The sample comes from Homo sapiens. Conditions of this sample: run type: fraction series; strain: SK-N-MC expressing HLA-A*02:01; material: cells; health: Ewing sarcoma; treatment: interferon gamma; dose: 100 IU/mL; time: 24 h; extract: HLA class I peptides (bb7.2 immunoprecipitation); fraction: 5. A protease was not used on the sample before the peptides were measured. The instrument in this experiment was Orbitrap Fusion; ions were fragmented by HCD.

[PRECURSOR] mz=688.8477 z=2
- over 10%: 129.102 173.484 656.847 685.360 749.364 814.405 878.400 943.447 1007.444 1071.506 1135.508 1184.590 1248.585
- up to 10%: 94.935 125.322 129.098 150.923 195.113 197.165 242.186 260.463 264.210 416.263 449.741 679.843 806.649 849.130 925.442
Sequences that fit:
* KLQEEGM[Oxidation]ERQL (confident)
PTMs: oxidation on M7
Monoisotopic mass: 1375.6766 Da
Precursor mass error: +3.1 ppm
Intensity explained: 63%
Backbone bonds with an ion: 7 of 10
Protein match: E3 ubiquitin-protein ligase LRSAM1 (LRSAM1, Q6UWE0)
Location: 564-574
Labelled peaks:
m/z 242.186: b2
m/z 416.263: y3
m/z 656.847: precursor-CH4SO++
m/z 679.843: precursor-H2O++
m/z 685.360: b6
m/z 749.364: y6
m/z 814.405: y7-CH4SO
m/z 878.400: y7
m/z 943.447: y8-CH4SO
m/z 1007.444: y8
m/z 1071.506: y9-CH4SO
m/z 1135.508: y9
m/z 1184.590: y10-CH4SO
m/z 1248.585: y10